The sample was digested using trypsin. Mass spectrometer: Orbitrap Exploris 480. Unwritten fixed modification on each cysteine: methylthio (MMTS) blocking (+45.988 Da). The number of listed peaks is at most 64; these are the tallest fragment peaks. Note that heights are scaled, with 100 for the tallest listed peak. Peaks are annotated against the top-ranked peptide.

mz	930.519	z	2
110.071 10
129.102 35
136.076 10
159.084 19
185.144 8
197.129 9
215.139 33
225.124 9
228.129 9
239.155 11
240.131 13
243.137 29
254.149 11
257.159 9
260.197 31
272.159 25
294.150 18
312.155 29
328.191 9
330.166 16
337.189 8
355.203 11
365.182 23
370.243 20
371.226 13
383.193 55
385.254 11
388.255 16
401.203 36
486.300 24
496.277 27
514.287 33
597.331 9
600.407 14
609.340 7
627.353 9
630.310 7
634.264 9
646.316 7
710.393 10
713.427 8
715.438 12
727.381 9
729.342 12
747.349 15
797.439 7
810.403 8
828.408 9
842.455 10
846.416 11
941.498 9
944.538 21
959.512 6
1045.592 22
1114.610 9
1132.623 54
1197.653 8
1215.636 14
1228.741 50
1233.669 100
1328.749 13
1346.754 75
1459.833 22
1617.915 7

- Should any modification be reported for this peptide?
  None to report.

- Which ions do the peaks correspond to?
  260.197 → y2 +KL
388.255 → y3 +Q
600.407 → y5 +LV
715.438 → y6 +D
944.538 → y8 +TQ
1045.592 → y9 +T
1132.623 → y10 +S
1233.669 → y11 +T
1346.754 → y12 +L
1459.833 → y13 +L
1617.915 → y15 +SA
243.137 → b2 +EL
330.166 → b3 +S
401.203 → b4 +A
514.287 → b5 +L
370.243 → y3-H2O
371.226 → y3-NH3
1114.610 → y10-H2O
1328.749 → y12-H2O
225.124 → b2-H2O
312.155 → b3-H2O
383.193 → b4-H2O
496.277 → b5-H2O
797.439 → b8-H2O
215.139 → a2
254.149 → LSA-H2O internal
257.159 → QK internal
272.159 → LSA internal

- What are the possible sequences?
  - ELSALLTSTTQDLVQKL, 0.99